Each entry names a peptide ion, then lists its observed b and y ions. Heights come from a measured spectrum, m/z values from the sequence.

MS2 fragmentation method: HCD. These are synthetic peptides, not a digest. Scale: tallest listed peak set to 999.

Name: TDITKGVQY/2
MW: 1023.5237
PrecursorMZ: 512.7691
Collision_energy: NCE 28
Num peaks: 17
182.0812 649 y1
217.0819 989 b2
310.1397 150 y2
330.1660 160 b3
358.2029 10 b7²⁺
404.7318 70 y7²⁺
422.2322 70 b8²⁺
431.2137 110 b4
466.2296 20 y4
559.3086 40 b5
594.3246 250 y5
616.3301 80 b6
695.3723 969 y6
715.3985 360 b7
808.4564 999 y7
843.4570 320 b8
923.4833 220 y8

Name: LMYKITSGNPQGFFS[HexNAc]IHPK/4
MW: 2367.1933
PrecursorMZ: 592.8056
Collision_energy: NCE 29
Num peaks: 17
147.1128 60 y1
244.1656 729 y2
245.1318 500 b2
381.2245 320 y3
408.1952 50 b3
494.3085 70 y4
504.7628 80 b9²⁺
536.2901 210 b4
553.2892 240 b10²⁺
645.8292 90 b12²⁺
649.3742 260 b5
680.8484 190 y10²⁺
750.4219 220 b6
784.4199 60 y5
837.4539 60 b7
894.4753 230 b8
1008.5182 999 b9

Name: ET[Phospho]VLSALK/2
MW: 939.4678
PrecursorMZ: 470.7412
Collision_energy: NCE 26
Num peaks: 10
147.1128 230 y1
260.1969 140 y2
311.0639 30 b2
315.7129 20 y6²⁺
331.2340 220 y3
410.1323 10 b3
418.2660 999 y4
531.3501 989 y5
630.4185 210 y6
811.4325 20 y7

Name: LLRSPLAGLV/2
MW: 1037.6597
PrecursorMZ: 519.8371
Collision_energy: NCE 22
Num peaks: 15
118.0863 110 y1
227.1754 30 b2
231.1703 80 y2
288.1918 50 y3
359.2289 40 y4
404.7556 270 b8²⁺
461.2976 999 b9²⁺
463.2951 60 y9²⁺
470.3085 60 b4
656.3978 50 y7
680.4454 80 b6
751.4825 150 b7
808.5040 430 b8
812.4988 30 y8
921.5880 150 b9

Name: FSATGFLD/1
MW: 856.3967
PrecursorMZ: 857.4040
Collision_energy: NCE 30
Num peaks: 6
235.1077 346 b2
247.1288 563 y2
306.1448 999 b3
464.2140 640 b5
552.2664 359 y5
611.2824 295 b6

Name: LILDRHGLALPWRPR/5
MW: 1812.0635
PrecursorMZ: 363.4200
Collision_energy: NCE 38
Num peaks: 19
175.1190 410 y1
227.1754 70 b2
272.1717 380 y2
307.6797 130 y4²⁺
356.2061 999 y5²⁺
401.5684 110 y10³⁺
403.2376 90 b7²⁺
412.7481 90 y6²⁺
428.2728 40 y3
448.2667 180 y7²⁺
453.6021 120 y11³⁺
491.9444 70 y12³⁺
529.6390 170 y13³⁺
533.3195 190 y9²⁺
601.8489 120 y10²⁺
611.3875 40 b5
614.3521 140 y4
711.4049 390 y5
805.4679 70 b7

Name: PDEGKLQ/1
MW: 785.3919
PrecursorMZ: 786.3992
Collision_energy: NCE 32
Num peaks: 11
147.0764 80 y1
213.0870 240 b2
260.1605 110 y2
342.1296 460 b3
388.2554 150 y3
399.1510 410 b4
445.2769 190 y4
527.2460 999 b5
574.3195 180 y5
640.3301 809 b6
689.3464 70 y6

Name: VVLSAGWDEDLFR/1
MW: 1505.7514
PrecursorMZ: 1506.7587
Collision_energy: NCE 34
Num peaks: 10
175.1190 380 y1
199.1441 50 b2
322.1874 100 y2
435.2714 999 y3
550.2984 240 y4
679.3409 789 y5
794.3679 60 y6
1037.4686 50 y8
1072.4945 50 b10
1108.5059 70 y9

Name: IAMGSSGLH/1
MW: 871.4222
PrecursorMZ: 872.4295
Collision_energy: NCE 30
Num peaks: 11
156.0768 999 y1
185.1284 100 b2
269.1608 320 y2
326.1823 460 y3
413.2143 450 y4
500.2463 200 y5
557.2678 470 y6
604.2759 360 b7
688.3083 490 y7
717.3600 160 b8
759.3454 210 y8

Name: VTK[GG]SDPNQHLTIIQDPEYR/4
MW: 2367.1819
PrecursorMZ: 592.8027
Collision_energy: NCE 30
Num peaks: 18
175.1190 60 y1
201.1234 50 b2
282.6425 320 y4²⁺
338.1823 160 y2
340.1559 80 y5²⁺
443.2613 30 b3
467.2249 100 y3
530.2933 20 b4
561.2703 40 b9²⁺
564.2776 999 y4
617.8124 70 b10²⁺
645.3203 80 b5
668.3362 260 b11²⁺
679.3046 300 y5
724.8782 360 b12²⁺
781.4203 140 b13²⁺
807.3632 220 y6
920.4472 20 y7